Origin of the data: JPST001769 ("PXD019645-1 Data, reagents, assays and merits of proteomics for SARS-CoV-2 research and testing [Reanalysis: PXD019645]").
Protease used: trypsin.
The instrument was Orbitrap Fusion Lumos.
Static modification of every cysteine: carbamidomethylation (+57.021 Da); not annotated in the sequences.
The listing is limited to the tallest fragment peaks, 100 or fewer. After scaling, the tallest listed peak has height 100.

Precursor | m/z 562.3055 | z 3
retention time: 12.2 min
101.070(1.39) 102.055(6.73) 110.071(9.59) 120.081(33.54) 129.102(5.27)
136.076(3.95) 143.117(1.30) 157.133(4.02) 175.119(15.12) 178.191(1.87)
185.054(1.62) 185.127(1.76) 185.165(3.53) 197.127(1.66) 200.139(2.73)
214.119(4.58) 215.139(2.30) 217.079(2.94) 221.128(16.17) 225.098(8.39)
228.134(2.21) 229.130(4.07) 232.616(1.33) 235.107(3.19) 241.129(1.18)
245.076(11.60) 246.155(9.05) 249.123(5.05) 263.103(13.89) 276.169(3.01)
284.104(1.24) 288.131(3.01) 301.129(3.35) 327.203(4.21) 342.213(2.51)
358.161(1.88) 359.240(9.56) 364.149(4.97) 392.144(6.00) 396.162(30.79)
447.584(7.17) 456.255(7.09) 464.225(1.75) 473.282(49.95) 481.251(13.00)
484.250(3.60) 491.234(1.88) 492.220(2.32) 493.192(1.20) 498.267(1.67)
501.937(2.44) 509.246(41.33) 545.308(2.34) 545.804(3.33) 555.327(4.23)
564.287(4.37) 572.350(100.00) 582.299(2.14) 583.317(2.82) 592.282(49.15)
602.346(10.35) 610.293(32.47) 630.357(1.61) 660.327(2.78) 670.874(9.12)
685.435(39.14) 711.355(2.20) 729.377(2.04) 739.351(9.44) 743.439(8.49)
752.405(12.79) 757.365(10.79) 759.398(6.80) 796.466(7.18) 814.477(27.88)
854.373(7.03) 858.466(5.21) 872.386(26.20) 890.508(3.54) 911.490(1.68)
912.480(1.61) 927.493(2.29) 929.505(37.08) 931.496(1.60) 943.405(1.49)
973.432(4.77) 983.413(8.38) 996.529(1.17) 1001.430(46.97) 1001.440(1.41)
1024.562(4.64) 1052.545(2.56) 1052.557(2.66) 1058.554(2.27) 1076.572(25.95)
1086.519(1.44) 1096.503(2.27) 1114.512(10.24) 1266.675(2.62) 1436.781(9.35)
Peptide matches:
  TFGLTLGHVVDEIQR | probable, 90%
Modified residues: none; Precursor mass error: +0.1 ppm; Stretches of unproven order: T1-F2, G3-L4, E12-Q14
Annotated peaks:
- 101.070: Q immonium
- 102.055: E immonium
- 110.071: H immonium
- 120.081: F immonium
- 175.119: y1
- 221.128: a2
- 249.123: b2
- 288.131: b3-H2O
- 498.267: y8²⁺
- 545.308: y4
- 583.317: y10²⁺
- 660.327: y5
- 759.398: y6
- 858.466: y7
- 1052.545: y9
- 1266.675: y11
- 1436.781: y13